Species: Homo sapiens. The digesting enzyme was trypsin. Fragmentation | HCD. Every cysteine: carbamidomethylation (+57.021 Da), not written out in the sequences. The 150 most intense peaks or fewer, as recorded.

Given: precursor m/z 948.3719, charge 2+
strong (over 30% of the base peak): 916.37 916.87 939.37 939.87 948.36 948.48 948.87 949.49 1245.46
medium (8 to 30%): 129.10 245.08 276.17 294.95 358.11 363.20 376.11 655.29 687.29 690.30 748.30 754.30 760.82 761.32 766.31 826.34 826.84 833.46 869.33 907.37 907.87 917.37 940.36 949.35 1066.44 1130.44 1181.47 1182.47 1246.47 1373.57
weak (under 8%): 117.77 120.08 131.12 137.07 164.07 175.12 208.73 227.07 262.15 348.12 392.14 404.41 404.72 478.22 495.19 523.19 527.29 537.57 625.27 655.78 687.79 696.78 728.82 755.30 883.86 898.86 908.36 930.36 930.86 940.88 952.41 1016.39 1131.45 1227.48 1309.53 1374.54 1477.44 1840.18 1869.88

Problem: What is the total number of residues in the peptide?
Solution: It contains 15 residues.

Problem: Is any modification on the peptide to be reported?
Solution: Yes; oxidation on M11.

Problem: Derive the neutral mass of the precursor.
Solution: 1894.729 Da, where the mass equals 2 times (m/z − 1.00728).

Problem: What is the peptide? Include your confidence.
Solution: EDMFKDNFDEM[Oxidation]DTSR
Conf.: 99%
Close rivals: none

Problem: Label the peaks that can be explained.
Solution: y1 at 175.12, y2 at 262.15, y3 at 363.20, y4 at 478.22, y5 at 625.27, y6 at 754.30, y7 at 869.33, y8 at 1016.39, y9 at 1130.44, y10 at 1245.46, y11 at 1373.57, y11++ at 687.29, y12++ at 760.82, y13++ at 826.34, y14++ at 883.86, b2 at 245.08, b3 at 376.11, b4 at 523.19, b6 at 766.31, y6-CH4SO at 690.30, y8-CH4SO at 952.41, y9-CH4SO at 1066.44, y10-CH4SO at 1181.47, y11-CH4SO++ at 655.29, y12-CH4SO++ at 728.82, b2-H2O at 227.07, b3-H2O at 358.11, b6-H2O at 748.30, a3 at 348.12, a4 at 495.19, p-CH4SO++ at 916.37, p-H2O++ at 939.37, p-NH3++ at 939.87, FK internal at 276.17, FDE internal at 392.14, immonium F at 120.08, y11++ 13C at 687.79, y6 13C at 755.30, y12++ 13C at 761.32, y13++ 13C at 826.84, p-CH4SO++ 13C at 916.87, p-CH4SO++ 13C2 at 917.37, p-NH3++ 13C at 940.36, y9 13C at 1131.45, y10-CH4SO 13C at 1182.47, y10 13C at 1246.47

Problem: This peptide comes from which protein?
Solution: Tubulin gamma-1 chain (TUBG1, P23258), residues 411 to 425.

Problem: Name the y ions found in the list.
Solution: y1, y2, y3, y4, y5, y6, y7, y8, y9, y10, y11, y12, y13 and y14.

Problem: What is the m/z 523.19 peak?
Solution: m/z 523.19, ion b4, the first 4 residues (EDMF), charge 1+.

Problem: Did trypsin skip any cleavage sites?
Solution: Yes, 1: after K5.